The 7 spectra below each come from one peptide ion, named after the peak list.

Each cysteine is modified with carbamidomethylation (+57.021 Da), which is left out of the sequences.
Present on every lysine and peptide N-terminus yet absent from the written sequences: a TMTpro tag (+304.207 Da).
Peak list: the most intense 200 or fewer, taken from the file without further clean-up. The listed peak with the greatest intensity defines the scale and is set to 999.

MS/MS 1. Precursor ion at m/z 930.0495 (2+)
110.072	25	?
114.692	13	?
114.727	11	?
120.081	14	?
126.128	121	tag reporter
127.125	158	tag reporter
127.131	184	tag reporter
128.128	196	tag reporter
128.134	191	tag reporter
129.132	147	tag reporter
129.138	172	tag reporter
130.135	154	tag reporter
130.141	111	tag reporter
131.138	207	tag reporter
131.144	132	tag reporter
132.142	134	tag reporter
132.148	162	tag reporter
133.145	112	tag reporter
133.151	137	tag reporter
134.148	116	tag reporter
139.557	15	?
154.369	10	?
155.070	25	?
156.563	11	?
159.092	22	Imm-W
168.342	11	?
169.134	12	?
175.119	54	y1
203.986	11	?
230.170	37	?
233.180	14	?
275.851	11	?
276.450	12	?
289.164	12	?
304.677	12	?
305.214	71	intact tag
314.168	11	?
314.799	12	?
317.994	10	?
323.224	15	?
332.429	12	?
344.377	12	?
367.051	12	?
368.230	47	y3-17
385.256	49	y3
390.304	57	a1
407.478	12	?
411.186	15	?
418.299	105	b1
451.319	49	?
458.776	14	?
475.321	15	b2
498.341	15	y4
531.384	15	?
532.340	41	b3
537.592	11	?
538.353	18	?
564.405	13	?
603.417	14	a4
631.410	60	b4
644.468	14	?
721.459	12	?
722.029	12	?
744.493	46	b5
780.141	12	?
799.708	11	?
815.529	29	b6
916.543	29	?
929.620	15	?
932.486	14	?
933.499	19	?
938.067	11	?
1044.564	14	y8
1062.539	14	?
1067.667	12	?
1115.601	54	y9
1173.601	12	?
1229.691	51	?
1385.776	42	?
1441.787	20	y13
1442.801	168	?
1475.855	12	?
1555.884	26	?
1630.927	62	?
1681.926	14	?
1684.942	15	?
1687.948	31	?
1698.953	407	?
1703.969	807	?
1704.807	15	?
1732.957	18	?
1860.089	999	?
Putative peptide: LGGVIALSCWLPLR, near certain
Precursor error: +1.1 ppm
Bond coverage: 9 of 13
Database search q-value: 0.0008
Order taken from the database: L7-W10, P12-L13

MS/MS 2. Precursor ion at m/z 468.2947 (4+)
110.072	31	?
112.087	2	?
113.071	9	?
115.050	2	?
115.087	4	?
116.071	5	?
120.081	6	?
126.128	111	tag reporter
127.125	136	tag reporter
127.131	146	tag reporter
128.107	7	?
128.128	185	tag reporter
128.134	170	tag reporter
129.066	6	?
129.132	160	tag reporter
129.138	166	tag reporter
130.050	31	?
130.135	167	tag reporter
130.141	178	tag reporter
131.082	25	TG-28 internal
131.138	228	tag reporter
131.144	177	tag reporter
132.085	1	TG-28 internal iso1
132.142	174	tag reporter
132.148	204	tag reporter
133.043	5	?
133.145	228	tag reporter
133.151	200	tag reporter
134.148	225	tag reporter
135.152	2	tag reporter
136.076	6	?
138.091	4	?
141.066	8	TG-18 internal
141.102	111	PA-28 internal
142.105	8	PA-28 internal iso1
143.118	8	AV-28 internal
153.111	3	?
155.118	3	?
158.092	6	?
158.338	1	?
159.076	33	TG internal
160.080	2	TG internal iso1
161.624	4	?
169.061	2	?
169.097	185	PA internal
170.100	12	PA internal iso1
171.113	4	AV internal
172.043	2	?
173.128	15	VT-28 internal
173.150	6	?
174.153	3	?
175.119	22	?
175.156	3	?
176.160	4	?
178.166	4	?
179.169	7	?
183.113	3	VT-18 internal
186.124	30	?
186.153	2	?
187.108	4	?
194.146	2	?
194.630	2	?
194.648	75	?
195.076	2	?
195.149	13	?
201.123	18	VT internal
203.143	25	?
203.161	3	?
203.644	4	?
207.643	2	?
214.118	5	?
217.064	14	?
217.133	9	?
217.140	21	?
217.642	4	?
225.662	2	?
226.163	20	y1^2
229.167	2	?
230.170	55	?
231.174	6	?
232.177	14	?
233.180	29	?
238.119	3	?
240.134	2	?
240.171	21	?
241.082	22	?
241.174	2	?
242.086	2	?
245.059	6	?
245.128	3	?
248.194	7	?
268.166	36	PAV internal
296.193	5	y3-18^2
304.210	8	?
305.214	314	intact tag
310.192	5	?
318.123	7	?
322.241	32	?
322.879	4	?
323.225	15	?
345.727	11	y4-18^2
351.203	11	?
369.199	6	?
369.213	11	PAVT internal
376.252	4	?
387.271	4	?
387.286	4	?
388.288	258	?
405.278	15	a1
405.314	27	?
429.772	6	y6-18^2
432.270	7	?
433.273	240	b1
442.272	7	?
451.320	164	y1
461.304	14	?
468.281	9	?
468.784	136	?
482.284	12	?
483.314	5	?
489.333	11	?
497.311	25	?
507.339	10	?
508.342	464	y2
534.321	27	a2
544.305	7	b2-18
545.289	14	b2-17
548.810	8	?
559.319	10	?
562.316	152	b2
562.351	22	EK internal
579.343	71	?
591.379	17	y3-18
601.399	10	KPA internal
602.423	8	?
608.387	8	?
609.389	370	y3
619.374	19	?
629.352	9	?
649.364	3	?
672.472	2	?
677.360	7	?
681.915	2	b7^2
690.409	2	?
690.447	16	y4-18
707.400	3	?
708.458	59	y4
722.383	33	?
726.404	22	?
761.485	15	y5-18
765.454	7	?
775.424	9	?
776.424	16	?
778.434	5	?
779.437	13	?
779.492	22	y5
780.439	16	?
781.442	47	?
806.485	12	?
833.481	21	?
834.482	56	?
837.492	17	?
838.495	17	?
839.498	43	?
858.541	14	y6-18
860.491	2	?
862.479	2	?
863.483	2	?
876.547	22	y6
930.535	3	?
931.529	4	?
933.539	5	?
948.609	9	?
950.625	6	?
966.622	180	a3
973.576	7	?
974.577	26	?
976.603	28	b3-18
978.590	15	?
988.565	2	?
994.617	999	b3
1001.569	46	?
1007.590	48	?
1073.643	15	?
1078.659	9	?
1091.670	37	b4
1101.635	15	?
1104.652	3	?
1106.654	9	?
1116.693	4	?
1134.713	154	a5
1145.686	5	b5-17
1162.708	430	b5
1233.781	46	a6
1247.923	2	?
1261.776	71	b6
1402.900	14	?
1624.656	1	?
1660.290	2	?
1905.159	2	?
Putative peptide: QEKPAVTGK, near certain
Precursor error: -0.4 ppm
Bond coverage: 8 of 8
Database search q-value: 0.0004
Order taken from the database: none

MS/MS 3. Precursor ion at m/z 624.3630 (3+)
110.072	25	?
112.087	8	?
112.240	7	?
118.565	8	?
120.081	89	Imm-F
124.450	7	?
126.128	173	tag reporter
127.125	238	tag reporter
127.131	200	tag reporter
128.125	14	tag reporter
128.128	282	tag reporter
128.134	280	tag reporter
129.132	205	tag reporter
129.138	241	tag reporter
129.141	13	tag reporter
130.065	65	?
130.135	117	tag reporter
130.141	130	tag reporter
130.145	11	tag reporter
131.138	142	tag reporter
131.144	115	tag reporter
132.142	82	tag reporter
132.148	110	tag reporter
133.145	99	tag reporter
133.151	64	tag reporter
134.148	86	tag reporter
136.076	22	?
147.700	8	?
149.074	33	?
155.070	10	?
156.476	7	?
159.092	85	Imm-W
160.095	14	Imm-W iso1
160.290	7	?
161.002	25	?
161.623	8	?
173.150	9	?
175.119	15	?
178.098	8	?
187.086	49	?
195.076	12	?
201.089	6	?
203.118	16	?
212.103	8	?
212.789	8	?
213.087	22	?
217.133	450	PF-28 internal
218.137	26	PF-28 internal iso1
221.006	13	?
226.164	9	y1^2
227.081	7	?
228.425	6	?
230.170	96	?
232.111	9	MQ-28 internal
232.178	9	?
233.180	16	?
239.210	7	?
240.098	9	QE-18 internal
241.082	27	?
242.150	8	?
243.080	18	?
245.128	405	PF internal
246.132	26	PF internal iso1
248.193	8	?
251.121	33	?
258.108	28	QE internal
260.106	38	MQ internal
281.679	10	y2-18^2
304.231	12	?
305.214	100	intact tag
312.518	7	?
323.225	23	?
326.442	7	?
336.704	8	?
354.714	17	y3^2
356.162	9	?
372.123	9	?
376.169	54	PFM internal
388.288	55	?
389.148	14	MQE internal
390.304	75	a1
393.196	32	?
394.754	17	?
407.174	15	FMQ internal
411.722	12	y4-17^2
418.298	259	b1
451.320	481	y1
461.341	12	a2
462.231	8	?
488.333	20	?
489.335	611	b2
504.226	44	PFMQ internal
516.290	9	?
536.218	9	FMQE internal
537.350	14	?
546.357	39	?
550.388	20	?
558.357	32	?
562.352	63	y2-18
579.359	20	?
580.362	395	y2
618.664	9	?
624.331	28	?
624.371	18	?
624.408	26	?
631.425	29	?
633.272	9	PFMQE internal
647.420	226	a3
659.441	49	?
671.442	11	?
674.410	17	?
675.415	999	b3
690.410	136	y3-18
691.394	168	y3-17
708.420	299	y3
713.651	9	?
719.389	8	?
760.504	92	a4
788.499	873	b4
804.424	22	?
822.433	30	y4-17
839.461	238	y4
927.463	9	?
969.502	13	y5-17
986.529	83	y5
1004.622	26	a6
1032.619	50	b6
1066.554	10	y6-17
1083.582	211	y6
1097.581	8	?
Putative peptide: IAWIPFMQEK, near certain
Precursor error: -0.0 ppm
Bond coverage: 9 of 9
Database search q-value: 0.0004
Order taken from the database: none

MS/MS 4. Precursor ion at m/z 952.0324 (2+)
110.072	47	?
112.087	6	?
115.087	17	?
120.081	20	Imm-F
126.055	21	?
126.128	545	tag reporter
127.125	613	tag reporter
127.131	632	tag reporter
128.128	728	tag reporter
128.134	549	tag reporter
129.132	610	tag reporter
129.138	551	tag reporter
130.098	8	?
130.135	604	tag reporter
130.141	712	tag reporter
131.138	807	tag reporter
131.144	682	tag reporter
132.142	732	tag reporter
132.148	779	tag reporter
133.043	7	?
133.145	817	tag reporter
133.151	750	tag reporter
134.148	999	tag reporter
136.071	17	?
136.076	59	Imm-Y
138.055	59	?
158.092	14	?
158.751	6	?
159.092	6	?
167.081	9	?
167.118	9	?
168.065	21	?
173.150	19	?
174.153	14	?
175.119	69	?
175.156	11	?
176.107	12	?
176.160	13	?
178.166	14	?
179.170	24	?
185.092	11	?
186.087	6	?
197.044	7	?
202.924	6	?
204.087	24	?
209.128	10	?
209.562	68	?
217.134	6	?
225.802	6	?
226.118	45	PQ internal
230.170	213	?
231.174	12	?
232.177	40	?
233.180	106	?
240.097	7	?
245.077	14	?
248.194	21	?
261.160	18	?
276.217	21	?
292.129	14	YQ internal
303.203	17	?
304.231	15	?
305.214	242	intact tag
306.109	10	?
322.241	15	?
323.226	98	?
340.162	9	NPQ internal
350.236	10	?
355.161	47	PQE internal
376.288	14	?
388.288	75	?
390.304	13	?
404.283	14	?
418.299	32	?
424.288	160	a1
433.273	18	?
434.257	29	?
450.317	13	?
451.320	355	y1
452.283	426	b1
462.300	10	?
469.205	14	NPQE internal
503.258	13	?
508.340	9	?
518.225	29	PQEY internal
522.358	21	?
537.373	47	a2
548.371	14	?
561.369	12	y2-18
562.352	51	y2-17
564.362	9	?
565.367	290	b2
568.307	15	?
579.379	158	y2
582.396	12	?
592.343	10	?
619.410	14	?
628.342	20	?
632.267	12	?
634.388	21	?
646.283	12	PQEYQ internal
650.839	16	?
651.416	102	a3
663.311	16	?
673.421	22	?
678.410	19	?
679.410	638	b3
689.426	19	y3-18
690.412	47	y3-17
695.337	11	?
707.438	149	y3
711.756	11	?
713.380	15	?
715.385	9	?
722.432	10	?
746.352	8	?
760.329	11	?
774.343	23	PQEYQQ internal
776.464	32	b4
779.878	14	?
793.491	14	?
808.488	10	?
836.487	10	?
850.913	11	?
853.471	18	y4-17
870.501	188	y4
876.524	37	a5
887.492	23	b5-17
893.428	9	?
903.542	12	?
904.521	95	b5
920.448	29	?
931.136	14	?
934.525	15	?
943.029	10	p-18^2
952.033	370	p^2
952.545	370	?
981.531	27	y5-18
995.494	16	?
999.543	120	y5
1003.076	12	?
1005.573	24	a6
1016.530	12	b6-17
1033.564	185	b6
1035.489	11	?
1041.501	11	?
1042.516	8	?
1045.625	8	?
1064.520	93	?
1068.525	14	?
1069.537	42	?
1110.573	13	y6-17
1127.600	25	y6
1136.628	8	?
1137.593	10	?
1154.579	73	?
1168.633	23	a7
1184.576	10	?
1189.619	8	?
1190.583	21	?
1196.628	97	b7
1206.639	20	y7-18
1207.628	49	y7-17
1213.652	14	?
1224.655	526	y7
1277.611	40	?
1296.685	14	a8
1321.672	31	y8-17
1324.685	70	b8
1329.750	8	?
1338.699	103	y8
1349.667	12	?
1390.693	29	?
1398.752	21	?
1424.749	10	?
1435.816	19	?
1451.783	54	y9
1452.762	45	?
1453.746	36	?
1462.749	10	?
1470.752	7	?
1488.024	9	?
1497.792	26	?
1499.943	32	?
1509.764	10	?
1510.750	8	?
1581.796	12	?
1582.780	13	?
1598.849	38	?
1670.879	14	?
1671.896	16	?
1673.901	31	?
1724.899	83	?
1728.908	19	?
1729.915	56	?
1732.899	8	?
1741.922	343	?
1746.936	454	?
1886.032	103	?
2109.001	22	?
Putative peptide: FLNPQEYQQK, near certain
Precursor error: +0.3 ppm
Bond coverage: 9 of 9
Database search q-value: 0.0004
Order taken from the database: none

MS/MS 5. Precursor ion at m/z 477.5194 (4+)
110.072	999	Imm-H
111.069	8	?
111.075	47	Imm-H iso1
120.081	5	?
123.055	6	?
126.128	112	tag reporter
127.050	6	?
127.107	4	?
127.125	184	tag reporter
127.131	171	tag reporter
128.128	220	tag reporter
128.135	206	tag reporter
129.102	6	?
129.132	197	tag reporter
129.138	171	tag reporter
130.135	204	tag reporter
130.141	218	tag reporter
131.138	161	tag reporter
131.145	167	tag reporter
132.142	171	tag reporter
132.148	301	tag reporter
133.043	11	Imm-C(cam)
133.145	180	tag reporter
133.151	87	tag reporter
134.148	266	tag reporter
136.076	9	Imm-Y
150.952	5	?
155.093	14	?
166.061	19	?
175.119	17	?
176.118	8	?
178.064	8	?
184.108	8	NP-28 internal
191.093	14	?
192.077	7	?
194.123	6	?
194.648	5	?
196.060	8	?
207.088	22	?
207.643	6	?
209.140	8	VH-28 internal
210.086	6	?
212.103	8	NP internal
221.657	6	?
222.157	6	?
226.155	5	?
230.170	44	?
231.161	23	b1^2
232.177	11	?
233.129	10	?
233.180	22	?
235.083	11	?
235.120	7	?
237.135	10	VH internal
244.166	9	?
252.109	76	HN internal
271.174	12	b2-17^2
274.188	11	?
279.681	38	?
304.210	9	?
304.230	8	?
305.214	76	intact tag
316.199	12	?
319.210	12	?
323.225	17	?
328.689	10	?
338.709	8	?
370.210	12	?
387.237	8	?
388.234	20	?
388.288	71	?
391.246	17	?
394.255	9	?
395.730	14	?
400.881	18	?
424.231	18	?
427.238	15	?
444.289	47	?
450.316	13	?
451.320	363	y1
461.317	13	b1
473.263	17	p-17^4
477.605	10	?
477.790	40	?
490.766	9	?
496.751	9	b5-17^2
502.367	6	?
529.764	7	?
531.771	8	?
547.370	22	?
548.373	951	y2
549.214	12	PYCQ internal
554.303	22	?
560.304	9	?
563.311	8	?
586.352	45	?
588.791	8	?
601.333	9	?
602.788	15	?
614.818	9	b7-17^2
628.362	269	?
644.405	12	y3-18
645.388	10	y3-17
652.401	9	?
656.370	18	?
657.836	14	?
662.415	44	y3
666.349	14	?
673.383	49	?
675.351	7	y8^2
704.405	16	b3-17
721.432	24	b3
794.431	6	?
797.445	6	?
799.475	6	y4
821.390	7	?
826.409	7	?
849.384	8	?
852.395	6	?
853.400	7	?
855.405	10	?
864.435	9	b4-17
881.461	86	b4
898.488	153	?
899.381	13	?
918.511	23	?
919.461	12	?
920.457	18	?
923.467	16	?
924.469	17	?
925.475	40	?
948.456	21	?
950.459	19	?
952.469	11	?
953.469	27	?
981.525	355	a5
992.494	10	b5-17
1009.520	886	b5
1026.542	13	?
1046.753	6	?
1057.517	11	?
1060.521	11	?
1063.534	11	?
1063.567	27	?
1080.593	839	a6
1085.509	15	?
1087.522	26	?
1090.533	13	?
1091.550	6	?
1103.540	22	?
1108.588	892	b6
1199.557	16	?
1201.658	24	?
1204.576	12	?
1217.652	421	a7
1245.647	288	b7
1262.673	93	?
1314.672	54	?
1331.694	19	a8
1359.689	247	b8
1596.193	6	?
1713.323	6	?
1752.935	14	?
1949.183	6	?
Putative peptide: RPYCQVHNPK, near certain
Precursor error: -0.4 ppm
Bond coverage: 9 of 9
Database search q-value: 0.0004
Order taken from the database: none

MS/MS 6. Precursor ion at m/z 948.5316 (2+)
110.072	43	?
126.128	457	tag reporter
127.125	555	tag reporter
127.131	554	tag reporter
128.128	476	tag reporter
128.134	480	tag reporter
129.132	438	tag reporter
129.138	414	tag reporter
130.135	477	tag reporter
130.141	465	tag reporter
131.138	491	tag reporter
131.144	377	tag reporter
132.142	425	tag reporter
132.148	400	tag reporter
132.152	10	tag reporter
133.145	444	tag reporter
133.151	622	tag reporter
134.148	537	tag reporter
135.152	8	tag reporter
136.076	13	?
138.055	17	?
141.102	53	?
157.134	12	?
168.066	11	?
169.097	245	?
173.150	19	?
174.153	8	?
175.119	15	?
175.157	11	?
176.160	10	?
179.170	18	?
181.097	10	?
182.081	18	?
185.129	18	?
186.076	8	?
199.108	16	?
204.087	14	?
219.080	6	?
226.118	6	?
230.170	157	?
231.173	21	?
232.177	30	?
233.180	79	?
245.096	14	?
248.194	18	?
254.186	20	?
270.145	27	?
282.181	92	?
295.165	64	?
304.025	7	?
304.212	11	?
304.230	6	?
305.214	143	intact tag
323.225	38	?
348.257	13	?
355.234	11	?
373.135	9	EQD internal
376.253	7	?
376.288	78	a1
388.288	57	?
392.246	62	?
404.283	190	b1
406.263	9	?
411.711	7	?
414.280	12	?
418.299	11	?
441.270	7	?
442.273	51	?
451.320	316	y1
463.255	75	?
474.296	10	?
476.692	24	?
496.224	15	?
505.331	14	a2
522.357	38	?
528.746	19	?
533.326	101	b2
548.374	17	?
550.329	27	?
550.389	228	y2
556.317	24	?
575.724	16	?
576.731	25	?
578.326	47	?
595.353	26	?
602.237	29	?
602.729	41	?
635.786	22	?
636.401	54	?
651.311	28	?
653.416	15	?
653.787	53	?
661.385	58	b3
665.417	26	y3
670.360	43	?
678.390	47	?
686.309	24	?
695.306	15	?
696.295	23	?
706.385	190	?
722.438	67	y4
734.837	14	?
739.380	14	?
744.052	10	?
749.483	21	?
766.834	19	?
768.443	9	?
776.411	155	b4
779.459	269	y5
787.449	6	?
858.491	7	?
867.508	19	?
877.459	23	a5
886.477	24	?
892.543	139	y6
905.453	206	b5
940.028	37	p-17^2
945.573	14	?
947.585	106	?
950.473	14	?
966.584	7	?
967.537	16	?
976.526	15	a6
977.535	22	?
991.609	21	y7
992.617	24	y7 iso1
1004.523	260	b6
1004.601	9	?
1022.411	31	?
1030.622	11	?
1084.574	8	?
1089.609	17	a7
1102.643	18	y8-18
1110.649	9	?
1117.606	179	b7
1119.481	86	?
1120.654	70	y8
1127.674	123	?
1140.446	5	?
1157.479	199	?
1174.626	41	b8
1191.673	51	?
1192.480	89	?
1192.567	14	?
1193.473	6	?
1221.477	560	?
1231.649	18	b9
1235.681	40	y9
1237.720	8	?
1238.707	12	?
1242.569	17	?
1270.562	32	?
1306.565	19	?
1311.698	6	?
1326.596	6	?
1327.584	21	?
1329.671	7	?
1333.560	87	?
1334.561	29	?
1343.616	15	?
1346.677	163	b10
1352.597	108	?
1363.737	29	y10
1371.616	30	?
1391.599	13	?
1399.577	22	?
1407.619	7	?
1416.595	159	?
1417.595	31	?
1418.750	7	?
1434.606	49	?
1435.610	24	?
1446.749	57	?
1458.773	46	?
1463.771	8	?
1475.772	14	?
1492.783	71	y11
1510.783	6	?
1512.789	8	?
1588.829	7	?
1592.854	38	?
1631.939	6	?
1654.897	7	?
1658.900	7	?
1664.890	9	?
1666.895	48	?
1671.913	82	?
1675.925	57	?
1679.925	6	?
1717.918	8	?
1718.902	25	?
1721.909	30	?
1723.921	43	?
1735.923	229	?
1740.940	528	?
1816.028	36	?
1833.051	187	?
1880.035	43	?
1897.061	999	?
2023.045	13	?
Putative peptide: VEQDEVIGGDVK, near certain
Precursor error: -0.6 ppm
Bond coverage: 11 of 11
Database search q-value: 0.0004
Order taken from the database: none

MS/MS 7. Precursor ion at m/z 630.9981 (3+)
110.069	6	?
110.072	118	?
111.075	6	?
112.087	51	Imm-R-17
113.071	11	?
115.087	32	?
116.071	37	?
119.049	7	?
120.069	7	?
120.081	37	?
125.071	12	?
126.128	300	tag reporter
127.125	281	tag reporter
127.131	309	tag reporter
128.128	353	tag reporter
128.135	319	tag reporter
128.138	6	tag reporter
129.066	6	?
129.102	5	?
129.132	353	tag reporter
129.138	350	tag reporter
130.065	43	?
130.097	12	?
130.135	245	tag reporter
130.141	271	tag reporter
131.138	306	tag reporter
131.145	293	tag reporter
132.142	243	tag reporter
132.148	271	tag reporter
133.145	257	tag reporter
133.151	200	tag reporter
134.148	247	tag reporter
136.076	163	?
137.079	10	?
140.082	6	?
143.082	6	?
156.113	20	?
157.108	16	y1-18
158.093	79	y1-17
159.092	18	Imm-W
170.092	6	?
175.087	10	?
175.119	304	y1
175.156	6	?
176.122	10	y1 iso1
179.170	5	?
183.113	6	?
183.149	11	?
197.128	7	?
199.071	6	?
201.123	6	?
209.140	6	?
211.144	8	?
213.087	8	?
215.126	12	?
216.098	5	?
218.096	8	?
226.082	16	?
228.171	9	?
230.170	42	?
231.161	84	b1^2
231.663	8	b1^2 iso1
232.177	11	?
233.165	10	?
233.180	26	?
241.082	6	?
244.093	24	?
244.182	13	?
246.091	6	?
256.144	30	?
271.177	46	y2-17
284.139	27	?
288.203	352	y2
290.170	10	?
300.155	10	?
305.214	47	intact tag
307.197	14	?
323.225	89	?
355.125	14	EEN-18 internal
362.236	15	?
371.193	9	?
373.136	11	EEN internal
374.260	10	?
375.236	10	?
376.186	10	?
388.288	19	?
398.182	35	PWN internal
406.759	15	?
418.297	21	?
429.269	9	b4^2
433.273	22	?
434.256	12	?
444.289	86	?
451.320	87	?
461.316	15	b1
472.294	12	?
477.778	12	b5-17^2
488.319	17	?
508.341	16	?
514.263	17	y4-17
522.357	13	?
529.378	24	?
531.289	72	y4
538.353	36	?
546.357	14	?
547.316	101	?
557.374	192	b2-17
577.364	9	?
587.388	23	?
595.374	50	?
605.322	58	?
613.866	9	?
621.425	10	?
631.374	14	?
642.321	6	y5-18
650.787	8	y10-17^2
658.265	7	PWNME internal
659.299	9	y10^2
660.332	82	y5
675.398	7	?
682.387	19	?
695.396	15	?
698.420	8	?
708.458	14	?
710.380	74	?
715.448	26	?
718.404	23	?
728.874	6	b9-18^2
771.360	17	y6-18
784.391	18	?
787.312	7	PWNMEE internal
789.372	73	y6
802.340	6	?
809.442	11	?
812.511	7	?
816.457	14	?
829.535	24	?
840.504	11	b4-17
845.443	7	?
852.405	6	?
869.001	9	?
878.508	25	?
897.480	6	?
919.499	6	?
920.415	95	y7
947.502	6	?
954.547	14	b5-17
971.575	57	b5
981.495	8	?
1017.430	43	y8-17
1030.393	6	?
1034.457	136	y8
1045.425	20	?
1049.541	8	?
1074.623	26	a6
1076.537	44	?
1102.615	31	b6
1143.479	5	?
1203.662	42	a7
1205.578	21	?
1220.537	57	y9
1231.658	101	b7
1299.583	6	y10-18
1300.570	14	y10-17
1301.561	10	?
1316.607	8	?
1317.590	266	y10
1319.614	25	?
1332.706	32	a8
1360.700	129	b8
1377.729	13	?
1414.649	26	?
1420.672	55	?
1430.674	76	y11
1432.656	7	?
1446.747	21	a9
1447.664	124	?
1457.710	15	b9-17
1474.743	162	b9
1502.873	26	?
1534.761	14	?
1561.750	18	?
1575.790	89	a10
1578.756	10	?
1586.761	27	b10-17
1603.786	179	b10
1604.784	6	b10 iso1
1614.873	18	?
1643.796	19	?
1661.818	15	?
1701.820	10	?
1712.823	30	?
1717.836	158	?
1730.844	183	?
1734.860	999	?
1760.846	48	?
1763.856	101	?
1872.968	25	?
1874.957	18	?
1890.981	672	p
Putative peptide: RIPWNMEENELR, near certain
Precursor error: -0.9 ppm
Bond coverage: 11 of 11
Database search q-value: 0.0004
Order taken from the database: none

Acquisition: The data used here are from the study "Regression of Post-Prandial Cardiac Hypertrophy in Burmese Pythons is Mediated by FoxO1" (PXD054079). The material is from Python bivittatus. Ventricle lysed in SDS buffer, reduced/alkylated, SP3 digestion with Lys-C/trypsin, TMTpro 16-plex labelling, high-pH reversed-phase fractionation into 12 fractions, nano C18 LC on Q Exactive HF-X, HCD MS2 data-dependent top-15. The proteins underwent trypsin digestion. MS/MS acquired on Q Exactive HF-X. Processing: isotope clusters collapsed and converted to charge 1; other peaks left as measured.